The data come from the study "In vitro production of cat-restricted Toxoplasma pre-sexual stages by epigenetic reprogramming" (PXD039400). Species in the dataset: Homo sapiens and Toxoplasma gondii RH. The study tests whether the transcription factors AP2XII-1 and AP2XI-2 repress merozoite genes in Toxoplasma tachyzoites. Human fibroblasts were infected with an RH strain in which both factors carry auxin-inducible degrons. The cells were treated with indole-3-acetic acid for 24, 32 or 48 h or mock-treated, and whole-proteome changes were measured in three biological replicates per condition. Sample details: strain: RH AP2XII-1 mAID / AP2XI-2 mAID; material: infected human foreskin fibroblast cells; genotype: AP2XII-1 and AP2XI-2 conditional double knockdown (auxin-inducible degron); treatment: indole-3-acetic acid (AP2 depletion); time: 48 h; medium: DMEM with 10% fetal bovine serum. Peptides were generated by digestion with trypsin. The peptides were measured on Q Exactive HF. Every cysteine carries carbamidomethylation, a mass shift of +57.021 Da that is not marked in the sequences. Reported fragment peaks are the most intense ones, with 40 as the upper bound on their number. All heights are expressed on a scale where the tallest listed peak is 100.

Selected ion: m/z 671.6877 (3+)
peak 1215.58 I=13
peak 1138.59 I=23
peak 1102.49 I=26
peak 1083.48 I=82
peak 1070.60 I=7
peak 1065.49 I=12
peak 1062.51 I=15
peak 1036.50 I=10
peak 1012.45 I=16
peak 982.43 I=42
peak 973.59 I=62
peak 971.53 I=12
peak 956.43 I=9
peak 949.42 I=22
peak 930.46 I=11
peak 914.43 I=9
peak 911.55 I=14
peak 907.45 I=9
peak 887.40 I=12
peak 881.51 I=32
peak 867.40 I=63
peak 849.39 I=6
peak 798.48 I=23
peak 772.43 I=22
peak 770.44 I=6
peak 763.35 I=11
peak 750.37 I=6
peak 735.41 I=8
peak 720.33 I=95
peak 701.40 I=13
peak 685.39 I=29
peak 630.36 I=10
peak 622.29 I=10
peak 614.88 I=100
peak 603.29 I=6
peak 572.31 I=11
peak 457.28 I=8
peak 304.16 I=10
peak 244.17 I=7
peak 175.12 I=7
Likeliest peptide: STFTGHAANSQLILDVNPK (prob. 90%)
Mods: none
Theoretical neutral mass: 2012.0327 Da
Precursor mass error: +4.3 ppm
Share of listed intensity explained: 17%
Protein: SAG-related sequence SRS25 (BN1205_035070, B9PSP5)
Organism: Toxoplasma gondii
Neutral mass: 2012.041 Da
Assigned peaks: 244.17 = y2; 457.28 = y4; 572.31 = y5; 685.39 = y6; 798.48 = y7; 911.55 = y8; 887.40 = b9; 1102.49 = b11; 1215.58 = b12; 956.43 = b10-18